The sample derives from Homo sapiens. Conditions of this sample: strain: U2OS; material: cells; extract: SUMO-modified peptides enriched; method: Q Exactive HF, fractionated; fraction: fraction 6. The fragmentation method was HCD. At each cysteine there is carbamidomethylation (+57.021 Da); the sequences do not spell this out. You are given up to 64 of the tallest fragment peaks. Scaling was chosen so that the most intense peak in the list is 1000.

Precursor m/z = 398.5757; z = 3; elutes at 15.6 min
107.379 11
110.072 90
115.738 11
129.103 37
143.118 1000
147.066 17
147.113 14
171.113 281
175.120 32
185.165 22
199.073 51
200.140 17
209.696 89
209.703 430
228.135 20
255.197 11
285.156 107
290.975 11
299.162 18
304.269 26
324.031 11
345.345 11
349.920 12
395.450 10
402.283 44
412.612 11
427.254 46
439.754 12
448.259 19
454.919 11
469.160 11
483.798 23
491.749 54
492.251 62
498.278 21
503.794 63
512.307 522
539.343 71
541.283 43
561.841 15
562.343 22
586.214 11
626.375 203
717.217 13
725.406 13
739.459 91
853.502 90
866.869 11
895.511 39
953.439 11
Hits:
#1 AVGLNLSHVRK | near certain, 99%
Modified residues: none
Chemical formula: C52H92N18O14
Calculated monoisotopic mass: 1192.7040 Da
Protein's organism: Homo sapiens
Precursor neutral mass: 1192.705 Da
Order taken from the database: V9-R10
Interpreted peaks:
y(1)	147.113
y(3)	402.283
y(4)	539.343
y(5)	626.375
y(6)	739.459
y(7)	853.502
y(7)++	427.254
y(8)++	483.798
y(9)++	512.307
y(10)++	561.841
b(2)	171.113
b(3)	228.135
y(1)-H2O	129.103
y(9)-NH3++	503.794
a(2)	143.118
a(3)	200.140
GLN internal	285.156
immonium H	110.072